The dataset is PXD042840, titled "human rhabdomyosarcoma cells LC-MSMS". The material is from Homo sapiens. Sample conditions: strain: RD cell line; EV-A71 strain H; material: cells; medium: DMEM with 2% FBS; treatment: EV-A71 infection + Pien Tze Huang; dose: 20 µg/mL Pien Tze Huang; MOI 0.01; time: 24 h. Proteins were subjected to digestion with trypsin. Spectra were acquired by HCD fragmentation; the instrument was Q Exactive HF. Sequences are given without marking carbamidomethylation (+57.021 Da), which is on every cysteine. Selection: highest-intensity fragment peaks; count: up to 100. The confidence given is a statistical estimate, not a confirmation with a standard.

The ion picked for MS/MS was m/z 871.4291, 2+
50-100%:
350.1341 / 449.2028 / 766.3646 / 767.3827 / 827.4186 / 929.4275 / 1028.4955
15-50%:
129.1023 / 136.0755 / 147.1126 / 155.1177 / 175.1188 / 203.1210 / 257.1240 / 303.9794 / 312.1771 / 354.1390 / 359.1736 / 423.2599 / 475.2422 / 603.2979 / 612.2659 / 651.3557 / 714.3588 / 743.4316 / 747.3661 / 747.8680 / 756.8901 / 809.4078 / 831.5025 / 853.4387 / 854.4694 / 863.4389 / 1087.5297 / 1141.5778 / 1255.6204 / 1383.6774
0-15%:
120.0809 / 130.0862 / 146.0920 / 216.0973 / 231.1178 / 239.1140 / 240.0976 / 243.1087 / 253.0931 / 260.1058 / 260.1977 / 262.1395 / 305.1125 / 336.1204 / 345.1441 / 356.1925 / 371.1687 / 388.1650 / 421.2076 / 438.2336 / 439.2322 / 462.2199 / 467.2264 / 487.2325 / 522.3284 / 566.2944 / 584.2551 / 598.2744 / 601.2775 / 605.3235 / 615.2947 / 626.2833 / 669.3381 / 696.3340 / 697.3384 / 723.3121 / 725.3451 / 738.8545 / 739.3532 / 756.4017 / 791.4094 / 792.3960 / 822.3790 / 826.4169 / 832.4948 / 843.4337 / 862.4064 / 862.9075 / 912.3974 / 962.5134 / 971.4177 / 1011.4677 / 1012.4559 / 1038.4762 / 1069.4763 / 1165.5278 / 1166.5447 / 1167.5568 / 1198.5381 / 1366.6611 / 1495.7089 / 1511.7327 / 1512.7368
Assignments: y1 at 175.1188; y2 at 312.1771; y3 at 475.2422; y4 at 603.2979; y5 at 766.3646; y6 at 929.4275; y7 at 1028.4955; y8 at 1141.5778; y9 at 1255.6204; y10 at 1383.6774; y11 at 1511.7327; b2 at 231.1178; b3 at 359.1736; b4 at 487.2325; b5 at 601.2775; b6 at 714.3588; y6-17 at 912.3974; y7-17 at 1011.4677; y10-17 at 1366.6611; y11-17(2+) at 747.8680; b5-17 at 584.2551; b6-17 at 697.3384; a2 at 203.1210; parent-17(2+) at 862.9075; QNL internal at 356.1925; QQN internal at 371.1687; MQQ internal at 388.1650; immonium Y at 136.0755; y11 iso1 at 1512.7368
Leading candidate: VMQQNLVYYQYHR (0.99)
Formula: C79H116N22O21S
Matched intensity: 39%
Protein match: Cartilage-associated protein (CRTAP, O75718)
Position in protein: 330-342
Precursor neutral mass: 1740.844 Da
Order not shown by the fragments: V1-M2